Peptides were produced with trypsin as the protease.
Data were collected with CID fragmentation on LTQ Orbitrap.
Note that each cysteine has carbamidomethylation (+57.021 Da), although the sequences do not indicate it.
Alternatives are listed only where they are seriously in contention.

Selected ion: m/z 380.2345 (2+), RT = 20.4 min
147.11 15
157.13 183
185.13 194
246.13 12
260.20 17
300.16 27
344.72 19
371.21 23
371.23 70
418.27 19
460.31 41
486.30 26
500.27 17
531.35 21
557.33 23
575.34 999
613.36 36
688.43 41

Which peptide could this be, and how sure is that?
ALDTVIK, 98%

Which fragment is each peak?
147.11: y_1 +K; 260.20: y_2 +I; 460.31: y_4 +TV; 575.34: y_5 +D; 688.43: y_6 +L; 344.72: y_6(2+); 185.13: b_2 +AL; 300.16: b_3 +D; 500.27: b_5 +TV; 613.36: b_6 +I; 557.33: y_5-H2O; 157.13: a_2; 371.23: precursor-H2O(2+)

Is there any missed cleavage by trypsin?
No, none.

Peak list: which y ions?
y1, y2, y4, y5 and y6.